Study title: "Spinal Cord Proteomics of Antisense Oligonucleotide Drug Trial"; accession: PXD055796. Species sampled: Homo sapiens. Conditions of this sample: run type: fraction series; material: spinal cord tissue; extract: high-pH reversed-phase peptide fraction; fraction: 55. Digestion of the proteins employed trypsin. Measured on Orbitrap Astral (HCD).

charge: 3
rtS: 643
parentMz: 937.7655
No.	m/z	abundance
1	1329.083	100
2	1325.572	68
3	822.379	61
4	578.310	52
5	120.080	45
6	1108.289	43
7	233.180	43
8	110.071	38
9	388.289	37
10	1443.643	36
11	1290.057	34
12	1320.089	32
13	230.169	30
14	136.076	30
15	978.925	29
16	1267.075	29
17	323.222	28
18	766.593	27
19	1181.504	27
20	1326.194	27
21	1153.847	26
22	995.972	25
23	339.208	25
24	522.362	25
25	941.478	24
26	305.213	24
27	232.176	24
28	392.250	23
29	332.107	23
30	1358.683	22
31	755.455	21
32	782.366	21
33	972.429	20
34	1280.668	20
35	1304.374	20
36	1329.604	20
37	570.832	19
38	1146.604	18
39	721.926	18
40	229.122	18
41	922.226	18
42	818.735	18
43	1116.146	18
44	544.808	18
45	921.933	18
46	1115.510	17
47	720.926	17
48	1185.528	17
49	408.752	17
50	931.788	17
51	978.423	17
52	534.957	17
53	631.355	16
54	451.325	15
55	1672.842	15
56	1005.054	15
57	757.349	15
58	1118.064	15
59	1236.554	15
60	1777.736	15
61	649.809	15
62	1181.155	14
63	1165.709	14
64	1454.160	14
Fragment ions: 822.379 b5, 578.310 b3, 120.080 immonium F, 522.362 y2, 392.250 b1, 921.933 y14++, 1185.528 b8, 931.788 parent-H2O+++, 451.325 y1, 757.349 y11++
Call: [TMTpro]-SGEEDFESLASQFSDC[Carbamidomethyl]SSAK[TMTpro] with a sodium ion in place of a proton (+21.982 Da) (unlocalised)
Estimated probability: 40%
Alternative assignments: none
Measured neutral mass: 2810.275 Da